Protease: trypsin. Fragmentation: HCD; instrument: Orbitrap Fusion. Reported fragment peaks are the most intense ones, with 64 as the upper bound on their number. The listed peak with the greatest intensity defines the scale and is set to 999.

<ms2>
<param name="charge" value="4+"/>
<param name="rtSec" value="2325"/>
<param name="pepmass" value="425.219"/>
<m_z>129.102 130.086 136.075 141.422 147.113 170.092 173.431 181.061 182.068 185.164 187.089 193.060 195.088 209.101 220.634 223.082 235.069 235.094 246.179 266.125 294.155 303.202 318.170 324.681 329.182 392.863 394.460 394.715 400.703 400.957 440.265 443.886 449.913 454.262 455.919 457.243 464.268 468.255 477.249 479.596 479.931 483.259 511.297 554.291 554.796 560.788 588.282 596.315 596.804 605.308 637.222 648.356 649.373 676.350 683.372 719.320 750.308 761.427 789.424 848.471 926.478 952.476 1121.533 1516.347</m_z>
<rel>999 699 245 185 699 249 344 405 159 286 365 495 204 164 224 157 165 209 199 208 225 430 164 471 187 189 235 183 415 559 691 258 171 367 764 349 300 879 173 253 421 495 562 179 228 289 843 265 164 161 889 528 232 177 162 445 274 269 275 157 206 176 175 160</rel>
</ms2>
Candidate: NM[+15.9949]ATRPYSIHAHGVK
Assignment confidence: 0.99
Also possible: none found
Molecular formula: C73H116N24O21S
Calculated mass: 1696.8468 Da
Explained intensity: 38%
Backbone bonds with an ion: 10 of 14
Measured neutral mass: 1696.847 Da
Order taken from the database: N1-M2, T4-R5, P6-Y7, S8-I9
Fragment annotation:
- y1 +K, 147.113
- y2 +V, 246.179
- y3 +G, 303.202
- y4 +H, 440.265
- y4^2, 220.634
- y5 +A, 511.297
- y6 +H, 648.356
- y6^2, 324.681
- y8 +SI, 848.471
- y10^2 +PY, 554.796
- y12^2 +TR, 683.372
- y12^3, 455.919
- y13^3 +A, 479.596
- y1-H2O, 129.102
- y1-NH3, 130.086
- internal AHG, 266.125
- internal HGV, 294.155
- imm. Y, 136.075
- y13^3 13C, 479.931